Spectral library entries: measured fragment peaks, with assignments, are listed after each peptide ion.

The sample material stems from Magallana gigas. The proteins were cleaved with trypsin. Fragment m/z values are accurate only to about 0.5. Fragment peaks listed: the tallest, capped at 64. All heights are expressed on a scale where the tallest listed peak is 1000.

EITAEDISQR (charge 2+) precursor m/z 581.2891
(243.17 66) = b2
(244.17 87)
(303.36 62)
(326.20 86) = b3-H2O
(379.15 122)
(385.18 58)
(390.28 333) = y3
(397.20 116) = b4-H2O
(417.29 64)
(435.26 67)
(451.31 88)
(452.23 61)
(460.27 163) = y8++
(466.77 57)
(489.94 88)
(503.34 138) = y4
(516.57 102)
(517.31 62)
(523.33 73)
(526.19 101) = b5-H2O
(527.25 68)
(528.47 78)
(530.33 90)
(543.38 55)
(545.42 74)
(546.24 80)
(551.44 118)
(554.86 80)
(556.53 73)
(558.12 104)
(558.97 70)
(562.31 177)
(563.29 421)
(564.29 208)
(565.38 70)
(566.40 125)
(569.01 500)
(569.95 69)
(571.94 1000) = precursor-H2O++
(572.76 527)
(574.44 63)
(599.55 120)
(618.26 267) = y5
(619.28 56) = y5 iso1
(641.23 122) = b6-H2O
(659.45 67)
(663.95 73)
(666.45 79)
(698.52 62)
(706.73 78)
(726.37 64)
(727.34 189)
(747.34 256) = y6
(748.47 143) = y6 iso1
(749.46 62)
(754.40 136) = b7-H2O
(756.57 88)
(772.40 71) = b7
(818.35 112) = y7
(828.37 83)
(882.32 75)
(918.35 252)
(919.37 253) = y8
(950.39 212)
Confidence: almost certain

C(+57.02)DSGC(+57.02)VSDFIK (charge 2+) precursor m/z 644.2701
(260.28 57) = y2
(276.08 217) = b2
(363.13 141) = b3
(407.25 173) = y3
(408.35 47) = y3 iso1
(420.29 78)
(497.84 80)
(522.29 151) = y4
(536.31 58)
(537.30 57)
(538.39 43)
(552.41 45)
(562.02 52) = b5-H2O
(563.26 85)
(570.20 44)
(580.00 148) = b5
(580.93 77)
(601.98 115)
(606.26 63)
(609.30 793) = y5
(610.31 238) = y5 iso1
(612.85 147)
(617.64 93)
(626.25 199)
(627.02 129)
(632.77 48)
(633.53 43)
(635.10 1000) = precursor-H2O++
(635.85 997)
(651.42 80)
(654.87 45)
(661.26 86) = b6-H2O
(662.13 53)
(679.23 115) = b6
(680.22 51) = b6 iso1
(708.36 322) = y6
(709.42 143) = y6 iso1
(723.46 44)
(752.41 209)
(753.44 64)
(766.22 54) = b7
(777.88 47)
(835.02 235)
(836.04 78)
(864.32 59)
(865.46 107)
(866.45 47)
(868.43 183) = y7
(869.46 86) = y7 iso1
(881.18 117) = b8
(882.28 57) = b8 iso1
(908.55 65)
(925.40 391) = y8
(926.48 189) = y8 iso1
(994.46 175) = y9-H2O
(995.48 50)
(1012.36 646) = y9
(1013.44 330) = y9 iso1
(1014.42 71)
(1028.30 93) = b9
(1123.27 53)
(1124.39 48)
(1141.34 162) = b10
(1142.45 106) = b10 iso1
Confidence: almost certain

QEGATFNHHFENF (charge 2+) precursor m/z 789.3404
(390.30 19)
(576.33 38)
(577.29 16)
(600.48 14)
(619.32 25)
(641.41 81)
(649.93 39)
(660.68 17)
(661.42 19)
(673.61 16)
(694.33 13)
(698.19 99) = b12-H2O++ or b12-NH3++
(698.96 116)
(702.66 32)
(707.04 41)
(708.26 39)
(709.00 24)
(711.31 50)
(711.95 29)
(717.38 19)
(725.11 17)
(737.11 14)
(744.47 13)
(749.65 14)
(751.60 20)
(753.24 20)
(754.35 41)
(756.61 35)
(757.62 39)
(758.59 56)
(762.02 15)
(763.03 17)
(763.99 23)
(766.70 31)
(767.30 24)
(769.33 29)
(770.49 31)
(771.62 170)
(772.53 250)
(773.50 30)
(776.98 31)
(778.08 22)
(780.68 1000) = precursor-H2O++
(781.38 338)
(805.42 14)
(844.48 14)
(898.68 13)
(911.65 16)
(930.35 13)
(938.97 20)
(944.33 17)
(945.38 18)
(1005.38 15)
(1048.52 23)
(1053.17 18)
(1054.12 17)
(1061.69 44)
(1062.63 31)
(1152.44 21) = b10-NH3
(1161.47 16)
(1192.53 13)
(1201.70 15)
(1281.63 17)
(1282.59 13)
Confidence: almost certain

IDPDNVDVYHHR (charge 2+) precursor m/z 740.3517
(312.27 18)
(426.31 11)
(449.24 19) = y3
(520.36 59) = y8++
(541.20 24)
(608.61 11)
(612.29 44) = y4
(617.56 58)
(626.46 1000) = y10++
(627.30 29)
(654.36 20) = b6
(668.89 43)
(684.01 35) = y11++
(687.73 20)
(689.61 12)
(691.33 27)
(706.94 11)
(708.13 26)
(709.01 11)
(711.37 41) = y5
(712.44 15) = y5 iso1
(715.79 12)
(718.36 12)
(719.28 14)
(721.67 17)
(722.49 63)
(723.35 23)
(729.17 12)
(731.18 90) = precursor-H2O++
(731.93 46)
(826.33 54) = y6
(827.37 18) = y6 iso1
(868.39 10) = b8
(1002.26 32)
(1003.03 43)
(1014.59 11)
(1015.51 12)
(1039.49 16)
(1168.40 15)
(1251.51 13)
Confidence: almost certain